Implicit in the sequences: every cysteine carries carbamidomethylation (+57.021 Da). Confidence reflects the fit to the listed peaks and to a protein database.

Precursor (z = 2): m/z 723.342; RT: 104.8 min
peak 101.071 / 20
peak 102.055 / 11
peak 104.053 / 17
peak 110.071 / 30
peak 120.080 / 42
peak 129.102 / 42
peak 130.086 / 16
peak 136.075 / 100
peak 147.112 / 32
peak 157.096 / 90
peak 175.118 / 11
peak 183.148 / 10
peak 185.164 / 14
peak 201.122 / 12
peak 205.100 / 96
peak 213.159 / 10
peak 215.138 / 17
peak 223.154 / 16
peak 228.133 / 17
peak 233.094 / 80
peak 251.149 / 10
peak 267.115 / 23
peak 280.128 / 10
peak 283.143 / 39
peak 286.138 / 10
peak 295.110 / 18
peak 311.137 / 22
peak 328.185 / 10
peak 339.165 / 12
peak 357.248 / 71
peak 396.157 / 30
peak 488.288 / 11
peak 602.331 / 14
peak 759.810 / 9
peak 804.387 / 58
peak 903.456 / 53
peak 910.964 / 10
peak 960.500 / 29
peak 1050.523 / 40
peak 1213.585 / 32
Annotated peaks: 147.112 (y1), 357.248 (y3), 488.288 (y4), 602.331 (y5), 804.387 (y7), 903.456 (y8), 1050.523 (y9), 1213.585 (y10), 233.094 (b2), 396.157 (b3), 129.102 (y1-H2O), 130.086 (y1-NH3), 205.100 (a2), 267.115 (int(MY-CO)), 283.143 (int(YF-CO)), 295.110 (int(MY)), 311.137 (int(YF)), 104.053 (imm. M), 120.080 (imm. F), 136.075 (imm. Y)
First choice: TMYFVSDNMPLK
Estimated confidence: almost certain, 99%
Formula: C65H100N14O19S2
Calculated mass: 1444.6731 Da
Precursor neutral mass: 1444.669 Da

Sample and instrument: organism=Sparus aurata. Conditions of this sample: material: skin mucus; treatment: hypoxia. For digestion, trypsin was used. Tandem mass spectra were obtained on Q Exactive.